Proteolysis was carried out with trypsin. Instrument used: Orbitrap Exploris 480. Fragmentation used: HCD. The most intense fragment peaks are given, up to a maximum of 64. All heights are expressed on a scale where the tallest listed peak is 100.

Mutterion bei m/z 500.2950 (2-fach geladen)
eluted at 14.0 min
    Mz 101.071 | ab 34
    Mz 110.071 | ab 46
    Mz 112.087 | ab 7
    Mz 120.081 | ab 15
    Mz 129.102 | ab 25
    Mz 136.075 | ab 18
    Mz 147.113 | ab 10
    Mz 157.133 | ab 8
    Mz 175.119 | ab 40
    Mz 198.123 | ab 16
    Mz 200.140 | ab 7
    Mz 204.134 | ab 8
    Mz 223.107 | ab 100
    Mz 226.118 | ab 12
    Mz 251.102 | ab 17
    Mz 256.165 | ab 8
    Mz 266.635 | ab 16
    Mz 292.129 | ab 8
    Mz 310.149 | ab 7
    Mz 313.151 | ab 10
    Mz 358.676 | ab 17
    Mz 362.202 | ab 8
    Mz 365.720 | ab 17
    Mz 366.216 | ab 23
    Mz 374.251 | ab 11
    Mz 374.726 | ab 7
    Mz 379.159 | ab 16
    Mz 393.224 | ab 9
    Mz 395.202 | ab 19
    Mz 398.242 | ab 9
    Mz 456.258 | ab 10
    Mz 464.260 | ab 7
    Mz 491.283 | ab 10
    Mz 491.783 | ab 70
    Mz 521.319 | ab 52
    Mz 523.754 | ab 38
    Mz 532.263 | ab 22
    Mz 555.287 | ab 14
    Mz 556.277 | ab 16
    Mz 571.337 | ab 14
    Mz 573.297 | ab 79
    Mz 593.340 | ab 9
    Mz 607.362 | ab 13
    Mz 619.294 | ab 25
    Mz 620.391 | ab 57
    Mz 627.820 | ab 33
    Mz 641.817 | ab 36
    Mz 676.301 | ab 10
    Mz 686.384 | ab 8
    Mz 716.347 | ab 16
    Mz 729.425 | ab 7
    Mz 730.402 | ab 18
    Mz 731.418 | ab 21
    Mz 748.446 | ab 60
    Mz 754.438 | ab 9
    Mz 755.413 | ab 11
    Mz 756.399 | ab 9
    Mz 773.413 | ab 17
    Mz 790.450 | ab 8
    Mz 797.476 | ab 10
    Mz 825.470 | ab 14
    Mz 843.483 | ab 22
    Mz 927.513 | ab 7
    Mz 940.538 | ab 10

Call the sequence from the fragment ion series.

The neutral mass of the precursor (m/z 500.2950, 2+) is 998.575 Da.

y series from the C-terminal end, starting value H2O + H+ (19.018):
y1 175.119: +156.101 = R
y3 393.224: +218.105 = possibly A + F (order not shown)
y5 593.340: +200.116 = possibly L/I + S, or T + V (order not shown)
y6 730.402: +137.062 = H
y7 843.483: +113.081 = L/I
What is left from the last y ion to MH+: 156.10 = R

b series, reading in from the N-terminus, initial value a proton (1.007):
b? 607.362: +606.355 = a gap of unknown composition
b? 754.438: +147.076 = F
b? 825.470: +71.032 = A
Gap from the last b ion to MH+ - H2O: 156.10 = R

That gives RLH[200.116 Da]FAR; these steps do not settle the rest. L is written for L/I.

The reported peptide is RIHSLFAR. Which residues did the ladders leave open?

SL accounts for the 200.116 gap (calc. 200.116).
Whole peptide: calculated 998.577 Da, measured 998.575.

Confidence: very high
Peak annotations: 491.783 (p-17(2+)); 110.071 (Imm-H); 175.119 (y1); 843.483 (y7); 730.402 (y6); 120.081 (Imm-F); 825.470 (b7); 607.362 (b5); 797.476 (a7); 393.224 (y3); 593.340 (y5); 754.438 (b6); 112.087 (Imm-R-17)
Looks chimeric with: SYQVFARK/2 at m/z 499.77, with 147.113 (y1); 251.102 (b2); 374.251 (y3); 379.159 (b3); 521.319 (y4); 620.391 (y5); 748.446 (y6)